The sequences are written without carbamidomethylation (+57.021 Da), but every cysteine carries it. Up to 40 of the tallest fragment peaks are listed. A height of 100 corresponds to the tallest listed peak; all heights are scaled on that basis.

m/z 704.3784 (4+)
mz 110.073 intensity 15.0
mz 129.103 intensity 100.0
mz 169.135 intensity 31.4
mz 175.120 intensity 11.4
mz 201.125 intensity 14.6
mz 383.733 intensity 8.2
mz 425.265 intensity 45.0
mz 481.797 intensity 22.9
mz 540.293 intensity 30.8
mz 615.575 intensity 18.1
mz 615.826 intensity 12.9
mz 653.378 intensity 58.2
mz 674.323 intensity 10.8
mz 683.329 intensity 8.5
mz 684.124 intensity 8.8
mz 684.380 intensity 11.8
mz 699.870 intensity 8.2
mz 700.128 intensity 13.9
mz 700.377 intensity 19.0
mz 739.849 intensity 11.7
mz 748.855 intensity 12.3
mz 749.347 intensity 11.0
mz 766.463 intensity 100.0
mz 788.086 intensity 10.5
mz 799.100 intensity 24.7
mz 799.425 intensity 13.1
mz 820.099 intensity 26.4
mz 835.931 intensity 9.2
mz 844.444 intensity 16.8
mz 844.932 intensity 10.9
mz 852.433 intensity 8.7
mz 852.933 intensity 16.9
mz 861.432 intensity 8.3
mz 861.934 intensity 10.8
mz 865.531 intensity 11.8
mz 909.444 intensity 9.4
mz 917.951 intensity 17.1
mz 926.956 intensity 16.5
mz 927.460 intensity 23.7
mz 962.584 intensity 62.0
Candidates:
#1 EVKPPALSM[Oxidation]SNLHEATMPVLLDHLR - likely
#2 EVKPPALSMSNLHEATM[Oxidation]PVLLDHLR - unlikely
Too few site-determining ions to place the modification firmly.
Source protein: Protein FAM13C (FAM13C, Q8NE31) | Residues: 495-519 | Observed mass: 2813.484 Da
Peak identities under the best match: 175.120 (y1 +R), 425.265 (y3 +HL), 540.293 (y4 +D), 653.378 (y5 +L), 766.463 (y6 +L), 383.733 (y6++), 865.531 (y7 +V), 962.584 (y8 +P), 481.797 (y8++), 820.099 (y22+++), 861.432 (b16++), 926.956 (b17++ +M), 852.433 (b16-H2O++), 917.951 (b17-H2O++), 201.125 (a2), 699.870 (parent-H2O++++), 110.073 (H immonium), 852.933 (b16-H2O++ iso1), 861.934 (b16++ iso1), 927.460 (b17++ iso1)

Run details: Organism of origin: Homo sapiens. Protease: trypsin. The fragmentation method was HCD.